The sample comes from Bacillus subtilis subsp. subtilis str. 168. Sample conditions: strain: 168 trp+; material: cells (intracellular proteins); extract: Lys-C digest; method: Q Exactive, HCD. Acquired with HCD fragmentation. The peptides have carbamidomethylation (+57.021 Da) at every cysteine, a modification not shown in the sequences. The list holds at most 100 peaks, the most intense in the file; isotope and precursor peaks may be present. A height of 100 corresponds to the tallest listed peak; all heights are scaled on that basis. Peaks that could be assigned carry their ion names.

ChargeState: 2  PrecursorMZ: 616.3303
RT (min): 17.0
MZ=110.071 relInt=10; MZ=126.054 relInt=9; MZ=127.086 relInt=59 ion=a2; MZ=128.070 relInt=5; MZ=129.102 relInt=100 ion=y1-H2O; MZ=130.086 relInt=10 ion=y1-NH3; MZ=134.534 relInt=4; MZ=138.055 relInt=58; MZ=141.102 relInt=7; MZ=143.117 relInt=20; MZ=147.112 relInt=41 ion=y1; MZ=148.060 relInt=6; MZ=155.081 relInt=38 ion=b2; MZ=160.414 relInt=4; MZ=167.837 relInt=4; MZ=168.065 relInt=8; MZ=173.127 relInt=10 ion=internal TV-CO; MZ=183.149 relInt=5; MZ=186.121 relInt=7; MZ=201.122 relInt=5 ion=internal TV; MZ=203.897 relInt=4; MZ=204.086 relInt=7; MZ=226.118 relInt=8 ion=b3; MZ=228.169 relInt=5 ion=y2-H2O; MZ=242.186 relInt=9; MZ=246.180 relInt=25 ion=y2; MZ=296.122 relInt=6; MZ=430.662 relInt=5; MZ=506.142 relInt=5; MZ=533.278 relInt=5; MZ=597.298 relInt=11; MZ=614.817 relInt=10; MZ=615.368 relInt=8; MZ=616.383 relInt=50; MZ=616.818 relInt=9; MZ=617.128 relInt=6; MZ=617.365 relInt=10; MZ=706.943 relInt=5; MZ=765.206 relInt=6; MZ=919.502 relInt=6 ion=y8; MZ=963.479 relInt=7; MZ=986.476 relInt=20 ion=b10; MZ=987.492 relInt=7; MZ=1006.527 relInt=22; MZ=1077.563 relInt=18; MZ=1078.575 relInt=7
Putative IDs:
- GPASSEKTVEVK	high, 90%
Calculated monoisotopic mass: 1230.6456 Da
Error: +0.4 ppm
Intensity explained: 47%
Bond coverage: 5 of 11
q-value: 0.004
Protein match: Uncharacterized lipoprotein YcdA (ycdA, O34538)
Observed mass: 1230.646 Da
Specificity: one end was not made by the enzyme